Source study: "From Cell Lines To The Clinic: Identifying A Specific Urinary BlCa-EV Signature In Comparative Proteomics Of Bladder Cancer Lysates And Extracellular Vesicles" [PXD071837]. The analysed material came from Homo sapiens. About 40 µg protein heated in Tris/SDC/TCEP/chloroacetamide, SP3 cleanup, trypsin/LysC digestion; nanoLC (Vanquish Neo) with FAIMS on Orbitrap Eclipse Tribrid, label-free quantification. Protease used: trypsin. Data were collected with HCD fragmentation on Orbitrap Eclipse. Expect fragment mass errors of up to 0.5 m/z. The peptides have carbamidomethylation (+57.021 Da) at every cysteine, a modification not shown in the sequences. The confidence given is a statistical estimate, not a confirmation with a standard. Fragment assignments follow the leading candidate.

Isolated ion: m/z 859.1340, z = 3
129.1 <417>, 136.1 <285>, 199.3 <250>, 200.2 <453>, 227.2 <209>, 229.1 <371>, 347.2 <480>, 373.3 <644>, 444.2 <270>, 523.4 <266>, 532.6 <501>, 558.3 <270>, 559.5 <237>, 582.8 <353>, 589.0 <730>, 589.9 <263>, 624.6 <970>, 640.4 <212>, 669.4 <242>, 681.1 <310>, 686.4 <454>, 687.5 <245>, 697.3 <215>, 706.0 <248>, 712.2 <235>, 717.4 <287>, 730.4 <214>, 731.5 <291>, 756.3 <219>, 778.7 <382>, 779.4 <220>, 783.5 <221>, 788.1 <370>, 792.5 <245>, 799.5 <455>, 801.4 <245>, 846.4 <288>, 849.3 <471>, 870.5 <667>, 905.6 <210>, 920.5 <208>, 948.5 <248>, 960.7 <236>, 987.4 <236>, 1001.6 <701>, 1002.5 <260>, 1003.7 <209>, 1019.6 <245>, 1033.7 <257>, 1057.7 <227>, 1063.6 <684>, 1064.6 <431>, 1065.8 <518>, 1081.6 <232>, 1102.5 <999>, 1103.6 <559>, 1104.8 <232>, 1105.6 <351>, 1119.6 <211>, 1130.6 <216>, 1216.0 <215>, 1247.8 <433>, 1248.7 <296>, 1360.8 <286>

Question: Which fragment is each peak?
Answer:
- y10, 1102.5
- b11²⁺, 624.6
- b10²⁺, 589.0
- y9, 1001.6
- b9, 1063.6
- y8, 870.5
- y3, 373.3
- y10 iso1, 1103.6
- b9²⁺, 532.6
- y7, 799.5
- y6, 686.4
- b11, 1247.8
- b9 iso1, 1064.6
- y1-H2O, 129.1
- b2, 229.1
- b14²⁺, 788.1
- b12²⁺, 681.1
- b11 iso1, 1248.7
- b12, 1360.8
- imm(Y), 136.1
- y5, 558.3
- y4, 444.2
- y9 iso1, 1002.5
- y6 iso1, 687.5
- y6-NH3, 669.4
- b19-H2O²⁺, 1057.7
- y21³⁺, 783.5

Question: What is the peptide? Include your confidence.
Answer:
* DLVKPPYSYIALITMAIQNAPEK - 99%

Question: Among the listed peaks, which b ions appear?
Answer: b2, b9, b10, b11, b12 and b14.

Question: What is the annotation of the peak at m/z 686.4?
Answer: m/z 686.4: y6, the last 6 residues (QNAPEK), charge 1+.

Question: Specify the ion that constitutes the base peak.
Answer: The peak at m/z 1102.5 is assigned to y10, which represents the last 10 residues (TMAIQNAPEK), charge 1+.